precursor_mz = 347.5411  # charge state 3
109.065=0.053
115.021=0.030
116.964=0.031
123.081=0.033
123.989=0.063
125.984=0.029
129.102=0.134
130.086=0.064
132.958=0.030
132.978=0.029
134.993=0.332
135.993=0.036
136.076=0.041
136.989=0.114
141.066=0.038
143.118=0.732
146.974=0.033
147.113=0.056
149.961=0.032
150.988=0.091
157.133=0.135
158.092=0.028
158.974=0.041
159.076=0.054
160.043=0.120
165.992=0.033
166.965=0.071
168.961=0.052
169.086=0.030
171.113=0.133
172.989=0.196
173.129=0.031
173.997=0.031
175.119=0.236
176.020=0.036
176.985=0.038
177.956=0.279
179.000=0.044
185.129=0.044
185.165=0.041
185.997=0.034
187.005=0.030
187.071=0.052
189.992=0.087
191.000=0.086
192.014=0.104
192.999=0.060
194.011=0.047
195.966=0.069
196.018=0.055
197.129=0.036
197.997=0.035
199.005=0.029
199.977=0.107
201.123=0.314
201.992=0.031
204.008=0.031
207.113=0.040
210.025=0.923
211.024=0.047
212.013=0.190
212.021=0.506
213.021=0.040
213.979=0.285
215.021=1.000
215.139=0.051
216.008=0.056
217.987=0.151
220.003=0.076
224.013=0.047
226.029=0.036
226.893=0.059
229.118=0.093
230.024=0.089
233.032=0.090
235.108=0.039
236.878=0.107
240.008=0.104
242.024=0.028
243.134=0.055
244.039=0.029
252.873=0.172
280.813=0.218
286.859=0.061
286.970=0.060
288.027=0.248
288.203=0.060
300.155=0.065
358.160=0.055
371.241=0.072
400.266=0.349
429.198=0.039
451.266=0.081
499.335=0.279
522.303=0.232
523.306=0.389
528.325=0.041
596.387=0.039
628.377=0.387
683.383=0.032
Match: LADIEVPKR
Confidence: 0.90
Mods: none | Formula: C46H81N13O14 | Intensity explained: 13% | Backbone bonds with an ion: 6 of 8 | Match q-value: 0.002 | Precursor neutral mass: 1039.601 Da | Order not shown by the fragments: L1-A2, P7-K8
Annotated peaks:
* 157.133 = a2
* 158.092 = y1-NH3
* 175.119 = y1
* 185.129 = b2
* 300.155 = b3
* 400.266 = y3
* 499.335 = y4
* 628.377 = y5

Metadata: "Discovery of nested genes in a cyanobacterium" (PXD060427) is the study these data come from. Taxonomy: Synechocystis sp. PCC 6803. Sample conditions: strain: PCC 6803; material: cells; genotype: wild type with plasmid pVZ322S expressing Slr1079-3xFLAG; treatment: bait: Slr1079-3xFLAG; time: 24 h after rhamnose induction; medium: CD medium (high-density cultivation); extract: anti-FLAG co-immunoprecipitation eluate. The digest was prepared with trypsin. Recorded on Q Exactive HF. Where isotope peaks gave a fragment's charge, it was converted to its singly charged m/z.